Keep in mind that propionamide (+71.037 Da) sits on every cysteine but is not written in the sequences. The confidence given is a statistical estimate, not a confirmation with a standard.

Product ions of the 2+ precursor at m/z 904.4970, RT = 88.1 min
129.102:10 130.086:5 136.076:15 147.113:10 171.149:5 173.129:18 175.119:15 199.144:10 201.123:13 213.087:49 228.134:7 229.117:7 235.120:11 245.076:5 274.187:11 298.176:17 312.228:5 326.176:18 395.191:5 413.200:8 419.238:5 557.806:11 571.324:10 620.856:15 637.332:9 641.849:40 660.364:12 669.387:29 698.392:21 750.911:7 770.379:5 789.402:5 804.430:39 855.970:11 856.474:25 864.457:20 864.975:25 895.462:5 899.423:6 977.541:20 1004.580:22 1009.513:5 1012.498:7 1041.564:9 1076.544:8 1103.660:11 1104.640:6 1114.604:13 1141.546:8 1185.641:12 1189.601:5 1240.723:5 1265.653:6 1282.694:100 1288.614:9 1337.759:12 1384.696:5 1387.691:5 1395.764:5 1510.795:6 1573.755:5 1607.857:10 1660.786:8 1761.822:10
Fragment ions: 173.129 = a2; 175.119 = y1; 201.123 = b2; 213.087 = internal PD; 228.134 = internal LN; 229.117 = internal DI; 274.187 = y2; 298.176 = b3; 395.191 = b4-H2O; 413.200 = b4; 419.238 = internal IPAH; 557.806 = y9++; 637.332 = y5; 641.849 = y11++; 698.392 = y12++; 804.430 = y14++; 864.457 = y7; 977.541 = y8; 1114.604 = y9; 1185.641 = y10; 1265.653 = y11-NH3; 1282.694 = y11; 1395.764 = y12; 1510.795 = y13; 1607.857 = y14
Candidate: SLPDIPAHLNIFSEVR [99%]
Intensity explained: 54%; Bonds covered: 11 of 15; Protein: Mediator of RNA polymerase II transcription subunit 14 (MED14, O60244); Position in protein: 786-801; Measured neutral mass: 1806.979 Da

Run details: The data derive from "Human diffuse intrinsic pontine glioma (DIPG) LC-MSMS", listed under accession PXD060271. Species: Homo sapiens. Enzyme: trypsin. MS instrument: Q Exactive HF | fragmentation: HCD.